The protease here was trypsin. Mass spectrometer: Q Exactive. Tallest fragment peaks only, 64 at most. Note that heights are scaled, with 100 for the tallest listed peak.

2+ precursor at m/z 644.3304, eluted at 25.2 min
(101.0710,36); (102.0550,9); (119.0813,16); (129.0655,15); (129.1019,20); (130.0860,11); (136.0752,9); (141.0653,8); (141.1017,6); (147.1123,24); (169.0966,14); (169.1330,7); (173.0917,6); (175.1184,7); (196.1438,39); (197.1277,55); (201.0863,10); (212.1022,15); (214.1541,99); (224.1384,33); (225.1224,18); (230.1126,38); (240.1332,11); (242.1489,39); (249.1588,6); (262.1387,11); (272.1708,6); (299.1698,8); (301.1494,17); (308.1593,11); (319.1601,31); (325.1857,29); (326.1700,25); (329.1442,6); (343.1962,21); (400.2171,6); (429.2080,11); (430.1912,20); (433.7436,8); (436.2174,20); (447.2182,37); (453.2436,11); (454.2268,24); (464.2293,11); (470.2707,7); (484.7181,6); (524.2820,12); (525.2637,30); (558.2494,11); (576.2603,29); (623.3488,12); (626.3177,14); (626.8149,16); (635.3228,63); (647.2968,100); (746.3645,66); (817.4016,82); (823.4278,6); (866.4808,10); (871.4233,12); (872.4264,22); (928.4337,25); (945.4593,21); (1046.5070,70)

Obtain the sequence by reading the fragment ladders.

The neutral mass is 1286.646 Da for the 2+ precursor at m/z 644.3304.

y series from the C-terminal end, starting value H2O + H+ (19.018):
y1 147.1123: +128.0945 = K
y2 262.1387: +115.0264 = D
y3 319.1601: +57.0214 = G
y4 447.2182: +128.0581 = Q
y5 576.2603: +129.0421 = E
y6 647.2968: +71.0365 = A
y7 746.3645: +99.0677 = V
y8 817.4016: +71.0371 = A
y9 945.4593: +128.0577 = Q
y10 1046.5070: +101.0477 = T
Difference between MH+ and the last y ion: 241.15 = possibly L/I + Q (order not shown)

We read the b series from the N-terminus, starting from a proton (1.007):
b2 242.1489: +241.1416 = possibly L/I + Q (order not shown)
b3 343.1962: +101.0473 = T

From these steps alone: {241.1416}TQAVAEQGDK.

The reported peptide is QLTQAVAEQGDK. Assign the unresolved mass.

QL accounts for the 241.1416 gap (calc. 241.143).
The peptide's calculated mass is 1286.647 Da.

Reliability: 0.99
Ion assignments: 101.07 (a1) | 102.06 (immonium E) | 129.10 (y1-H2O) | 130.09 (y1-NH3) | 147.11 (y1) | 173.09 (internal AE-CO) | 201.09 (internal AE) | 212.10 (internal TQ-H2O) | 214.15 (a2) | 224.14 (b2-H2O) | 225.12 (b2-NH3) | 230.11 (internal TQ) | 242.15 (b2) | 262.14 (y2) | 299.17 (internal QAV) | 301.15 (y3-H2O) | 319.16 (y3) | 325.19 (b3-H2O) | 326.17 (b3-NH3) | 329.14 (internal AEQ) | 343.20 (b3) | 400.22 (internal TQAV) | 429.21 (y4-H2O) | 430.19 (y4-NH3) | 447.22 (y4) | 453.24 (b4-H2O) | 454.23 (b4-NH3) | 464.23 (y9-H2O++) | 524.28 (b5-H2O) | 525.26 (b5-NH3) | 558.25 (y5-H2O) | 576.26 (y5) | 623.35 (b6-H2O) | 635.32 (precursor-H2O++) | 647.30 (y6) | 746.36 (y7) | 817.40 (y8) | 823.43 (b8-H2O) | 928.43 (y9-NH3) | 945.46 (y9) | 1046.51 (y10)